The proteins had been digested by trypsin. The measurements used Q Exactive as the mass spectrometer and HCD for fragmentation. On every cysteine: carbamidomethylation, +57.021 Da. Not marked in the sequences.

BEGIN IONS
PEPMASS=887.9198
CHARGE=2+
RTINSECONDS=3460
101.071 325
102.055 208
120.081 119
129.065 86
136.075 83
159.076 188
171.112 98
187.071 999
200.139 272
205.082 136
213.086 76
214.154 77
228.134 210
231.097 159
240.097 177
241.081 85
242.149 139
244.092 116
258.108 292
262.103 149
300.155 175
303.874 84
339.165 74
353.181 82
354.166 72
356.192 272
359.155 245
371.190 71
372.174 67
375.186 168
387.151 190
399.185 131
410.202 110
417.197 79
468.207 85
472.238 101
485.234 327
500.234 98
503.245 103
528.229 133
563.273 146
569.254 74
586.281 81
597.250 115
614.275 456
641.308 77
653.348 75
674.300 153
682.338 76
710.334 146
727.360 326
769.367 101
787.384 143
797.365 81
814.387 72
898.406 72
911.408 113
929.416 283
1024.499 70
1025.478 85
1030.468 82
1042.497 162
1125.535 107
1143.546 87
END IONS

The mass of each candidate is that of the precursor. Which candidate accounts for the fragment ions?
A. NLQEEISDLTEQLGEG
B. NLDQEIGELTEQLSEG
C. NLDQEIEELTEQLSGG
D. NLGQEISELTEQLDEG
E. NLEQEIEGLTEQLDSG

The peptide is NLQEEISDLTEQLGEG (A).

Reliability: 99%
Interpreted peaks: 187.071 (y2-H2O), 614.275 (b5), 485.234 (b4), 727.360 (b6), 101.071 (immonium Q), 258.108 (internal-QE), 929.416 (b8), 200.139 (a2), 356.192 (b3), 359.155 (internal-TEQ), 228.134 (b2), 102.055 (immonium E), 387.151 (internal-QEE), 240.097 (internal-QE-H2O), 300.155 (internal-LGE), 375.186 (y4), 1042.497 (b9), 231.097 (internal-TE), 262.103 (y3), 710.334 (b6-NH3), 242.149 (internal-LQ), 205.082 (y2), 244.092 (y3-H2O), 597.250 (b5-NH3), 911.408 (b8-H2O), 1125.535 (b10-H2O), 503.245 (y5), 472.238 (internal-LTEQ), 500.234 (internal-LQEE), 171.112 (internal-LG), 1143.546 (b10), 468.207 (b4-NH3), 1025.478 (b9-NH3), 1030.468 (y10-H2O), 353.181 (internal-LQE-H2O), 586.281 (a5), 797.365 (b7-NH3), 417.197 (internal-SDLT), 214.154 (internal-LQ-CO), 213.086 (internal-TE-H2O), 339.165 (b3-NH3), 354.166 (internal-EEI-H2O), 814.387 (b7), 371.190 (internal-LQE), 1024.499 (b9-H2O), 372.174 (internal-EEI)